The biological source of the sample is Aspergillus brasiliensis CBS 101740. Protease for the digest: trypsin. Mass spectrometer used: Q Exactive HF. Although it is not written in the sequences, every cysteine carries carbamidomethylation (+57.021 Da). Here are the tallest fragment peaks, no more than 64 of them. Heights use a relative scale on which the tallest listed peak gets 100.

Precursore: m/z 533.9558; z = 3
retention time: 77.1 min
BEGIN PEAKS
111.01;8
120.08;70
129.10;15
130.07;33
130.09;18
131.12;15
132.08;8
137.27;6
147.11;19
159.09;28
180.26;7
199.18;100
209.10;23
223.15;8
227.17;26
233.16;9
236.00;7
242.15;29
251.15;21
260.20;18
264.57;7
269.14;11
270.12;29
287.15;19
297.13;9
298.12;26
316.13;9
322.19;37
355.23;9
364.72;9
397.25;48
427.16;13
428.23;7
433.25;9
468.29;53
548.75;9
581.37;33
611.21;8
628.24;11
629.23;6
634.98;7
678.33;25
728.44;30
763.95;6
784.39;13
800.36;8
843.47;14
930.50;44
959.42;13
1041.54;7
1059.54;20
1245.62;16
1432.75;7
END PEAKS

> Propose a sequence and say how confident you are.
ILQWESDFLAHLK
Reliability: confident, 99%
Competing matches: none found

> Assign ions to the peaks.
120.08 [imm F] | 129.10 [y1-18] | 130.09 [y1-17] | 147.11 [y1] | 159.09 [imm W] | 199.18 [a2] | 209.10 [int AH] | 223.15 [int HL-28] | 227.17 [b2] | 242.15 [int LQ] | 251.15 [int HL] | 260.20 [y2] | 298.12 [int WE-18] | 316.13 [int WE] | 322.19 [int LAH] | 355.23 [b3] | 364.72 [y6^2+] | 397.25 [y3] | 428.23 [int LQW] | 468.29 [y4] | 581.37 [y5] | 678.33 [y11-18^2+] | 728.44 [y6] | 843.47 [y7] | 930.50 [y8] | 1041.54 [y9-18] | 1059.54 [y9] | 1245.62 [y10]

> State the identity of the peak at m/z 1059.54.
m/z 1059.54 represents y9, namely the last 9 residues (ESDFLAHLK), charge 1+.